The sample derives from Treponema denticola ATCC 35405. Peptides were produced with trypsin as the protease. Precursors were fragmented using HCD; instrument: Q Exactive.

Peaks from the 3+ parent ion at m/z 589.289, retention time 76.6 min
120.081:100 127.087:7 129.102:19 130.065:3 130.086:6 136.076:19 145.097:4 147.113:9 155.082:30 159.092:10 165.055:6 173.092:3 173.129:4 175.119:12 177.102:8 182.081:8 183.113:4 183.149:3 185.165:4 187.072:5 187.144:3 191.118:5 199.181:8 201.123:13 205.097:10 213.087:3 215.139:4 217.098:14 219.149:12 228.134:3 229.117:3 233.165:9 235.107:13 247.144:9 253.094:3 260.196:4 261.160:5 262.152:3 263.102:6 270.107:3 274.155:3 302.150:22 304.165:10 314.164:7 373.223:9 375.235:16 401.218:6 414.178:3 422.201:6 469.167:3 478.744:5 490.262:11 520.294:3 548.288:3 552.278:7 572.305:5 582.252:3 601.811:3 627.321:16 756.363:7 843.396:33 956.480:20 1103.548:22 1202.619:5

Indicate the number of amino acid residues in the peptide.
Peptide length = 15 residues.

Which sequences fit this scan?
FDPGFVFLSEHDLSR
Est. probability: 0.99

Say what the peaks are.
175.119 = y1; 262.152 = y2; 375.235 = y3; 490.262 = y4; 627.321 = y5; 314.164 = y5++; 756.363 = y6; 843.396 = y7; 422.201 = y7++; 956.480 = y8; 478.744 = y8++; 1103.548 = y9; 552.278 = y9++; 1202.619 = y10; 601.811 = y10++; 263.102 = b2; 235.107 = a2; 127.087 = int(PG-CO); 155.082 = int(PG); 173.129 = int(LS-CO); 177.102 = int(GF-CO); 183.113 = int(LS-H2O); 201.123 = int(LS); 205.097 = int(GF); 213.087 = int(DP); 219.149 = int(FV-CO); 229.117 = int(DL); 233.165 = int(FL-CO); 247.144 = int(FV); 253.094 = int(HD); 261.160 = int(FL); 270.107 = int(DPG); 302.150 = int(PGF); 304.165 = int(GFV); 401.218 = int(PGFV); 469.167 = int(SEHD); 548.288 = int(PGFVF); 120.081 = imm. F

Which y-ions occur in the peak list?
y1, y2, y3, y4, y5, y6, y7, y8, y9 and y10.

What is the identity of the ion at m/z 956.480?
Assignment for m/z 956.480: y8, i.e. the last 8 residues (LSEHDLSR), charge 1+.